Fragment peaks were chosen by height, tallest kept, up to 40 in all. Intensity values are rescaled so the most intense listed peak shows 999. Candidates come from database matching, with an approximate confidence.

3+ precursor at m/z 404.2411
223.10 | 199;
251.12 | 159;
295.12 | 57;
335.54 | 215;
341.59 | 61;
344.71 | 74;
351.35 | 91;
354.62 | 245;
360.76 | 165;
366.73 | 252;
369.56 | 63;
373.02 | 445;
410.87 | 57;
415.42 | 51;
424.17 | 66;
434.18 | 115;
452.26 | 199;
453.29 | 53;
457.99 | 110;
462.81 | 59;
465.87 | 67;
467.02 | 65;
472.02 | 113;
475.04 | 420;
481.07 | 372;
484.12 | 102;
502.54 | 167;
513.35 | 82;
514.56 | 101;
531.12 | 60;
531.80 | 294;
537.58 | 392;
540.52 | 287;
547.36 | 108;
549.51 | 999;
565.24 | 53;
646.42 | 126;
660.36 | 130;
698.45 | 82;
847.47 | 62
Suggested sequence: HINSLVRKML
Chance of being right: 99%
Other contenders: nothing close
Modified residues: none
Chemical formula: C53H95N17O13S
Monoisotopic mass: 1209.7016 Da
Share of listed intensity explained: 42%
Backbone bonds with an ion: 8 of 9
Source protein: Large ribosomal subunit protein uL30C (rpl701, O60143)
Taxon: Schizosaccharomyces pombe
Neutral mass: 1209.701 Da
Order not shown by the fragments: N3-S4
Peak assignments:
547.36 → y4
646.42 → y5
481.07 → y8(2+)
537.58 → y9(2+)
251.12 → b2
452.26 → b4
565.24 → b5
410.87 → b7(2+)
475.04 → b8(2+)
540.52 → b9(2+)
360.76 → b9(3+)
472.02 → y8-18(2+)
434.18 → b4-18
465.87 → b8-18(2+)
223.10 → a2
453.29 → b4+i

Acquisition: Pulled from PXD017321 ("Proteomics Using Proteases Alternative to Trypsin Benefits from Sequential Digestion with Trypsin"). The sample analysed here came from Schizosaccharomyces pombe OY26. Conditions of this sample: strain: oy26; material: whole cell lysate; extract: in-gel digest with GluC. Proteins were cut into peptides with Glu-C. The instrument in this experiment was LTQ Orbitrap Elite; ions were fragmented by CID. MS2 resolution: low (0.5 m/z tolerance).